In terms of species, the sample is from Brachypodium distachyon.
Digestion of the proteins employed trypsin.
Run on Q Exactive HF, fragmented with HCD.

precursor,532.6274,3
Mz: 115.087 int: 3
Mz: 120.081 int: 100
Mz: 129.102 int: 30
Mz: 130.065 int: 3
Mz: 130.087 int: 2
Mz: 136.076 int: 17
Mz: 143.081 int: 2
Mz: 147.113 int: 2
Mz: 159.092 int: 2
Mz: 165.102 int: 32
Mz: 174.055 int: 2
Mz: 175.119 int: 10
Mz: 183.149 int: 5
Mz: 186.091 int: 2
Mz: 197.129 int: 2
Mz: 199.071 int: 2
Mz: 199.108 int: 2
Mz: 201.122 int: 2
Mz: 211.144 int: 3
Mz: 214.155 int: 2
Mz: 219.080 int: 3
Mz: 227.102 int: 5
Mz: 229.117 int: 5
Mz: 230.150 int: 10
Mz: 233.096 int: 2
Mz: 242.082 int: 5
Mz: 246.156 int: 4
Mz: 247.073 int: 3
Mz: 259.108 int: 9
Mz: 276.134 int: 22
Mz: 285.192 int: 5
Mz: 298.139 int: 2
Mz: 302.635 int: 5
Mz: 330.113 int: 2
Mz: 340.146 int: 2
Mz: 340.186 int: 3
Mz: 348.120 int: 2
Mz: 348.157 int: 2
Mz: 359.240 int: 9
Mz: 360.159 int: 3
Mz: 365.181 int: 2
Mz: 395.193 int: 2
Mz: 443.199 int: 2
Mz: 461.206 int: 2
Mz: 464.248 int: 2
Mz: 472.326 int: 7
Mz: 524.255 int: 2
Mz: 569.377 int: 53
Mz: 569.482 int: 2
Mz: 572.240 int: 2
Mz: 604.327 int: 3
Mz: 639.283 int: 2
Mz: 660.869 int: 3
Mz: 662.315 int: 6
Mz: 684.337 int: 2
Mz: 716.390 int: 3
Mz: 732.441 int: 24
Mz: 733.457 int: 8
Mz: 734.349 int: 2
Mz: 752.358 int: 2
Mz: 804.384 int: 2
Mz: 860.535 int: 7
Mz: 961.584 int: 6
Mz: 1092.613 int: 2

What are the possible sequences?
1) FQIDMTKYPILAR - 0.99

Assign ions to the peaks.
y1 175.119, y2 246.156, y3 359.240, y4 472.326, y5 569.377, y5(2+) 285.192, y6 732.441, y7 860.535, y8 961.584, y9 1092.613, y10(2+) 604.327, y11(2+) 660.869, b2 276.134, y12-NH3(2+) 716.390, b2-NH3 259.108, internal-PI-CO 183.149, internal-ID-CO 201.122, internal-PI 211.144, internal-DM-CO 219.080, internal-ID 229.117, internal-TK 230.150, internal-MT 233.096, internal-DM 247.073, internal-DMT-H2O 330.113, internal-DMT 348.120, internal-IDM 360.159, internal-IDMT 461.206, internal-MTKY 524.255, imm F 120.081, imm Y 136.076

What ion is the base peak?
m/z 120.081 is assigned as imm F, that is, the immonium ion of phenylalanine.

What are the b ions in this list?
b2.

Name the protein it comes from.
glutathione transferase (LOC100832817, I1ITK4), residues 175 to 187; number of other genes with the same peptide: 1.

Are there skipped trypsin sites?
1 (after K7).